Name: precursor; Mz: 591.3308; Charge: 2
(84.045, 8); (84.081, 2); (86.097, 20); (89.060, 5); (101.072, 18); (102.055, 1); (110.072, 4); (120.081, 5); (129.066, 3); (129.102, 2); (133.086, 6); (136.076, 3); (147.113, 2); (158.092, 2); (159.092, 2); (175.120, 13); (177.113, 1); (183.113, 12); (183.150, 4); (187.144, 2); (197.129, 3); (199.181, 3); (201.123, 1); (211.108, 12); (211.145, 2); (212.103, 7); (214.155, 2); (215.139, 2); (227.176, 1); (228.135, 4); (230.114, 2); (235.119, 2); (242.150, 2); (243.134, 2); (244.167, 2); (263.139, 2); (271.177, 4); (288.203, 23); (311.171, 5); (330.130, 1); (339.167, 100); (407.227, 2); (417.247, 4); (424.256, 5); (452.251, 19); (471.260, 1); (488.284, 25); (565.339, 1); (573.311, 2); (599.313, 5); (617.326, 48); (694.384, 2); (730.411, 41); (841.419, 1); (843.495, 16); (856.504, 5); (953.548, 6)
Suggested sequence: [Gln->pyro-Glu]-QVQLLEAEIR
Match confidence: almost certain, 99%
Other possibilities: nothing close
Molecular formula: C52H88N14O17
Precursor mass error: +1.6 ppm
Intensity explained: 85%
Species: Sordaria macrospora
Measured neutral mass: 1180.647 Da
Order taken from the database: Q1-V2
Fragment matches:
- a1, 84.05
- imm. L/I, 86.10
- imm. Q, 101.07
- imm. E, 102.06
- y1-NH3, 158.09
- y1, 175.12
- a2, 183.11
- int. LL-CO, 199.18
- b2, 211.11
- int. QL-CO, 214.16
- int. LE-CO, 215.14
- int. LL, 227.18
- int. VQ, 228.14
- int. QL, 242.15
- int. LE, 243.13
- y2-NH3, 271.18
- y2, 288.20
- a3, 311.17
- int. EAE, 330.13
- b3, 339.17
- y3, 417.25
- a4, 424.26
- b4, 452.25
- y4-NH3, 471.26
- y4, 488.28
- b5, 565.34
- y5-H2O, 599.31
- y5, 617.33
- b6, 694.38
- y6, 730.41
- y7, 843.50
- y8-H2O, 953.55

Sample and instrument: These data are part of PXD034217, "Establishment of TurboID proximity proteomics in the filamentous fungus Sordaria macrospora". This sample is of Sordaria macrospora origin. Sample details: material: mycelium; medium: Sordaria Westergaard's medium with 50 nM biotin and 40 mg/L arginine; time: 4 days growth; treatment: biotin boost 10 µM, 30 min; extract: biotin affinity purification (Strep-Tactin). The digestion used trypsin. The instrument used was Q Exactive HF. Fragment peaks have been charge-reduced to 1+ wherever their charge could be determined.